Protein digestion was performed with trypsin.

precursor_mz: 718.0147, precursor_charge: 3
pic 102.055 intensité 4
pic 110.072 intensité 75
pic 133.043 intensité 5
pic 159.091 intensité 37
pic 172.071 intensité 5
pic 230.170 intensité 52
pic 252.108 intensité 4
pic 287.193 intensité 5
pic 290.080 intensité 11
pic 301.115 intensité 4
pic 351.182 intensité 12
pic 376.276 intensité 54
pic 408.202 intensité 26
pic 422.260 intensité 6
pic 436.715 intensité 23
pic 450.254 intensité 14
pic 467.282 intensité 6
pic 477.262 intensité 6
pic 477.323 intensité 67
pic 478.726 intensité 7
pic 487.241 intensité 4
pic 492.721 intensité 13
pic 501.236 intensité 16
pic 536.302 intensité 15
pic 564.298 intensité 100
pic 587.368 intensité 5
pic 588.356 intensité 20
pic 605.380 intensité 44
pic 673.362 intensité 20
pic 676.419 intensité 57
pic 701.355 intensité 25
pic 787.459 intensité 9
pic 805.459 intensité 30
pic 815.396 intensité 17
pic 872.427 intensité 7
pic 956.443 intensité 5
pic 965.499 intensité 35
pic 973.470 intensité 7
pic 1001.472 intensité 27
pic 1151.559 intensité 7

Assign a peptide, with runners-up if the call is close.
(tmt)-GYNHNGEWC(cam)EAQTK(tmt)
Assignment confidence: high, 99%
Lower-ranked matches: none

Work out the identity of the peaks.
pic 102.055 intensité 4 [Imm-E]
pic 110.072 intensité 75 [Imm-H]
pic 133.043 intensité 5 [Imm-C(cam)]
pic 159.091 intensité 37 [Imm-W]
pic 172.071 intensité 5 [NG internal]
pic 230.170 intensité 52 [cleaved tag]
pic 252.108 intensité 4 [NH internal]
pic 287.193 intensité 5 [b1]
pic 290.080 intensité 11 [C(cam)E internal]
pic 301.115 intensité 4 [NGE internal]
pic 351.182 intensité 12 [b4(2+)]
pic 376.276 intensité 54 [y1]
pic 408.202 intensité 26 [b5(2+)]
pic 422.260 intensité 6 [a2]
pic 436.715 intensité 23 [b6(2+)]
pic 450.254 intensité 14 [b2]
pic 467.282 intensité 6 [unknown]
pic 477.262 intensité 6 [unknown]
pic 477.323 intensité 67 [y2]
pic 478.726 intensité 7 [unknown]
pic 487.241 intensité 4 [unknown]
pic 492.721 intensité 13 [b7-NH3(2+)]
pic 501.236 intensité 16 [b7(2+)]
pic 536.302 intensité 15 [a3]
pic 564.298 intensité 100 [b3]
pic 587.368 intensité 5 [y3-H2O]
pic 588.356 intensité 20 [y3-NH3]
pic 605.380 intensité 44 [y3]
pic 673.362 intensité 20 [a4]
pic 676.419 intensité 57 [y4]
pic 701.355 intensité 25 [b4]
pic 787.459 intensité 9 [y5-H2O]
pic 805.459 intensité 30 [y5]
pic 815.396 intensité 17 [b5]
pic 872.427 intensité 7 [b6]
pic 956.443 intensité 5 [unknown]
pic 965.499 intensité 35 [y6]
pic 973.470 intensité 7 [a7]
pic 1001.472 intensité 27 [b7]
pic 1151.559 intensité 7 [y7]

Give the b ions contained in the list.
b1, b2, b3, b4, b5, b6 and b7.

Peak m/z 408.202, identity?
m/z 408.202: b5(2+), the first 5 residues (GYNHN), charge 2+.

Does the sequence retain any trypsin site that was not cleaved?
No.